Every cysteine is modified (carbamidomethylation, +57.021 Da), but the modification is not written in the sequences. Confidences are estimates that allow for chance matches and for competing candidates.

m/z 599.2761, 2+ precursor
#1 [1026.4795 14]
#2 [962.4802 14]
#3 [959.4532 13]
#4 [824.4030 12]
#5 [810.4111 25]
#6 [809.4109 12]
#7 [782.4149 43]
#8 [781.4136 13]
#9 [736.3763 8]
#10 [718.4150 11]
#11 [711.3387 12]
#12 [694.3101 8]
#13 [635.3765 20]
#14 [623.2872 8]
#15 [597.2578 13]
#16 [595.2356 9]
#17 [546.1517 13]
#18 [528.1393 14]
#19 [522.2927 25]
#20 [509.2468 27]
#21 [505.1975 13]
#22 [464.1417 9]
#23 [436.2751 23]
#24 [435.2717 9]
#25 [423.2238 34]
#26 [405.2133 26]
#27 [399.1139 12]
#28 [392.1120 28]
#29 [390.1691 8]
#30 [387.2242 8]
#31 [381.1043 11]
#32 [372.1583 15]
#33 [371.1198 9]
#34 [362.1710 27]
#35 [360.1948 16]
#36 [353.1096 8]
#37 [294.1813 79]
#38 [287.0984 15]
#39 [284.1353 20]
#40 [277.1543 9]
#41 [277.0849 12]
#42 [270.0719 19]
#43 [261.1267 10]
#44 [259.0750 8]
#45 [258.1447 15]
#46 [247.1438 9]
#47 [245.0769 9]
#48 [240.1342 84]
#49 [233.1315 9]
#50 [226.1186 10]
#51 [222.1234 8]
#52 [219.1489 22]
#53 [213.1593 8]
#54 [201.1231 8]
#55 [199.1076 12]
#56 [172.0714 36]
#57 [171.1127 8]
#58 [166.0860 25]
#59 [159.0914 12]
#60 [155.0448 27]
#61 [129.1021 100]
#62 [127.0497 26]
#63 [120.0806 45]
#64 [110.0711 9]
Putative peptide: GNDEM[Oxidation]LVEKF, probability 99%
Mods: oxidation on M5 | Calculated mass: 1196.5383 Da | Cleavages seen: 8 of 9 | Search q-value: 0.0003 | Protein match: Methylcrotonoyl-CoA carboxylase subunit alpha, mitochondrial (mccc-1, O45430) | Position in protein: 210-219 | Residues whose order the peaks leave open: G1-N2
What each peak is: 294.18 -> y(2)+ | 120.08 -> imm. F | 782.41 -> y(6)+ | 172.07 -> b(2)+ | 423.22 -> y(3)+ | 392.11 -> int. DEM[Oxidation] | 155.04 -> b(2)-NH3+ | 405.21 -> y(3)-H2O+ | 522.29 -> y(4)+ | 166.09 -> y(1)+ | 635.38 -> y(5)+ | 270.07 -> b(3)-NH3+ | 360.19 -> int. M[Oxidation]LV | 372.16 -> int. EM[Oxidation]L-H2O | 287.10 -> b(3)+ | 1026.48 -> y(8)+ | 962.48 -> y(8)-CH4SO+ | 505.20 -> int. DEM[Oxidation]L | 546.15 -> b(5)-NH3+ | 399.11 -> b(4)-NH3+ | 718.42 -> y(6)-CH4SO+ | 277.15 -> y(2)-NH3+ | 390.17 -> int. EM[Oxidation]L

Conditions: The sample was taken from Caenorhabditis elegans. Cleavage enzyme: chymotrypsin.